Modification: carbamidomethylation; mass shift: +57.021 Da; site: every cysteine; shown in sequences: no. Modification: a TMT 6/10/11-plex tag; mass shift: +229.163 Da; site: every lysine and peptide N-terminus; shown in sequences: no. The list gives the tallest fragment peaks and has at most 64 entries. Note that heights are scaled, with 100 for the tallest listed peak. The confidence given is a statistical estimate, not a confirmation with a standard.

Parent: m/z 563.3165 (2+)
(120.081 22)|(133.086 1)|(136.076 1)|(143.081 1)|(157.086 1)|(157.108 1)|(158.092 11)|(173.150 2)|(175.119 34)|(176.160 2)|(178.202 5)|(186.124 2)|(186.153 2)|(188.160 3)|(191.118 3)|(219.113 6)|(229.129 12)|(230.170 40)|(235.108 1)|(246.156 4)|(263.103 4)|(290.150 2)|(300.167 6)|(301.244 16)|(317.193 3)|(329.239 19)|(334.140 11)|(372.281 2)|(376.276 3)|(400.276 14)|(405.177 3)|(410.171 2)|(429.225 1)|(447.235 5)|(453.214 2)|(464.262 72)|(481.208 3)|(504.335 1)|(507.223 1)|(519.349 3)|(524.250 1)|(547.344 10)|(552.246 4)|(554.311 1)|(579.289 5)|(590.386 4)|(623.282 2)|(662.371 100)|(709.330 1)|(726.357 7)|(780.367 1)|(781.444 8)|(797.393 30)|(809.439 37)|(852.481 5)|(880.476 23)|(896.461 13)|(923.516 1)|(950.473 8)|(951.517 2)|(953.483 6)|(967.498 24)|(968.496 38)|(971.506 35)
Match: VAFDFAAR [0.99]
Modifications: only the fixed ones | Elemental formula: C50[13C]4H81N12[15N]O13 | Precursor error: +0.3 ppm | Share of listed intensity explained: 77% | Protein: Isobutyryl-CoA dehydrogenase, mitochondrial (Acad8, Q9D7B6) | Protein positions: 49-56 | Measured neutral mass: 1124.618 Da | Residues the ladder does not order: none
Assignments: 175.119 (y1); 246.156 (y2); 317.193 (y3); 464.262 (y4); 579.289 (y5); 290.150 (y5^2+); 726.357 (y6); 797.393 (y7); 329.239 (b1); 400.276 (b2); 547.344 (b3); 662.371 (b4); 809.439 (b5); 880.476 (b6); 951.517 (b7); 157.108 (y1-H2O); 158.092 (y1-NH3); 229.129 (y2-NH3); 300.167 (y3-NH3); 447.235 (y4-NH3); 709.330 (y6-NH3); 780.367 (y7-NH3); 301.244 (a1); 372.281 (a2); 519.349 (a3); 781.444 (a5); 852.481 (a6); 923.516 (a7); 554.311 (parent-H2O^2+); 143.081 (internal AA); 191.118 (internal AF-CO); 219.113 (internal AF); 235.108 (internal FD-CO); 263.103 (internal FD); 334.140 (internal AFD); 405.177 (internal DFAA); 410.171 (internal FDF); 481.208 (internal AFDF); 120.081 (Imm-F); 230.170 (cleaved tag)

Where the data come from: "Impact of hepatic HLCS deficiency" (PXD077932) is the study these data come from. Material from Mus musculus was analysed. Sample details: run type: fraction series; material: liver; genotype: Hlcs floxed; time: 24 h fasted; tmt mix: eGFP-injected control and iCre-injected Hlcs liver knockout; fraction: 7. Protein cleavage by trypsin. Mass spectrometer: Orbitrap Fusion Lumos. Fragmentation method: HCD.